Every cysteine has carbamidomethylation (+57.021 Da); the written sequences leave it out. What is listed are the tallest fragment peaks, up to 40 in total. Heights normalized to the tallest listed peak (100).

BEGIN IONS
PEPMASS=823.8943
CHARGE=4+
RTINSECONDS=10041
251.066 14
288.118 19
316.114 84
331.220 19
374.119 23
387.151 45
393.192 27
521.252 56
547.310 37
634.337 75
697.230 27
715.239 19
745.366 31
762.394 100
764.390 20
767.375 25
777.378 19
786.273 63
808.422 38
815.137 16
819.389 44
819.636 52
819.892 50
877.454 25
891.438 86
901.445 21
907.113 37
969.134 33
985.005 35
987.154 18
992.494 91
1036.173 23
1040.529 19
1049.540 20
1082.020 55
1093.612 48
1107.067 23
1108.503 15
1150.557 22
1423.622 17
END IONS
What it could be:
- DAEAWFTSRTEELNREVAGHTEQLQMSR with an M+1 precursor	0.90
Bonds covered: 11 of 27 | Source protein: Keratin, type I cytoskeletal 19 (KRT19, P08727) | Protein's organism: Homo sapiens | Measured neutral mass: 3291.548 Da (M+1 peak)
Peak labels: 288.118 (a3), 316.114 (b3), 387.151 (b4), 393.192 (y3), 521.252 (y4), 634.337 (y5), 745.366 (y6-17), 762.394 (y6), 767.375 (b20^3), 819.389 (parent-17^4), 819.636 (parent-17^4+i), 819.892 (parent-17^4+2i), 891.438 (y7), 907.113 (y23^3), 969.134 (y24^3), 992.494 (y8), 1082.020 (b19^2), 1150.557 (b20^2), 1423.622 (b12)

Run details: This sample is of Homo sapiens origin. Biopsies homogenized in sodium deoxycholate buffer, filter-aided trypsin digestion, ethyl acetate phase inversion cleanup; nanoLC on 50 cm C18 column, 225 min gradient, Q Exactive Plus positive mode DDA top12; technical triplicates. Experimental condition: material: colon mucosa biopsy; clinical group: rheumatoid arthritis, gastrointestinal healthy; method: label-free LC-MS/MS, Q Exactive Plus, positive DDA. The peptides come from proteins digested with trypsin. The peptide ions were fragmented by HCD.